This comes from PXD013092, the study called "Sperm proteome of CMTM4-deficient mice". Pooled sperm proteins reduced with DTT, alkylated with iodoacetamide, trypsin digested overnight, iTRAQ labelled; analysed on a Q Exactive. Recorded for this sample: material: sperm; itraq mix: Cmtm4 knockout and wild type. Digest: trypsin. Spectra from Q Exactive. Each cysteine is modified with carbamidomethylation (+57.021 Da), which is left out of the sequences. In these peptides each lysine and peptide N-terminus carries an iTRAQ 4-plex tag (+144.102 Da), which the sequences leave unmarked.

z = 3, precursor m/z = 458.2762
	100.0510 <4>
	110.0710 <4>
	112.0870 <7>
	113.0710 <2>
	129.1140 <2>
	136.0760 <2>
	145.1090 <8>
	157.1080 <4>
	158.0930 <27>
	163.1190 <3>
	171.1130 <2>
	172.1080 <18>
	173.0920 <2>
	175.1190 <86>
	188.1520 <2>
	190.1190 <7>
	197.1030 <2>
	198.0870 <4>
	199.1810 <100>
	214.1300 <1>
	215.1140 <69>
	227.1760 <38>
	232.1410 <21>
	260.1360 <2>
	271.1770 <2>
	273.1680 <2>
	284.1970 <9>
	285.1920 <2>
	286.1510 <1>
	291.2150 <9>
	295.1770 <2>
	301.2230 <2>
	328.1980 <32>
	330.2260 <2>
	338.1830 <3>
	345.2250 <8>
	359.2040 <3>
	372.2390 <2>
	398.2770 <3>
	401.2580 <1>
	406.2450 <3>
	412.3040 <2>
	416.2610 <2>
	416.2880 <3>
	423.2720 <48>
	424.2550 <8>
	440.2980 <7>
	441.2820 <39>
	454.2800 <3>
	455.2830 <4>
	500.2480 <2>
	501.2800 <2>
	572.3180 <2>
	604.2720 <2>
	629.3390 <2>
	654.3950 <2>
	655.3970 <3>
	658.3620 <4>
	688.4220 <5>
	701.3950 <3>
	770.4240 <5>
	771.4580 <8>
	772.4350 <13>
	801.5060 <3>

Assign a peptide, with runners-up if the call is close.
QADIIGKPSR (0.98)

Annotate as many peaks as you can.
112.09  imm R-NH3
129.11  imm R
145.11  tag ion
157.11  y1-H2O
158.09  y1-NH3
175.12  y1
273.17  b1
359.20  y3
401.26  y6++
572.32  b4
688.42  y5
801.51  y6

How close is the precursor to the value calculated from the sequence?
With a calculated m/z of 458.2765, the error comes to -0.7 ppm.

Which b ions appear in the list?
b1 and b4.

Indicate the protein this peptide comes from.
Glycerol-3-phosphate phosphatase (Pgp, Q8CHP8), residues 229 to 238.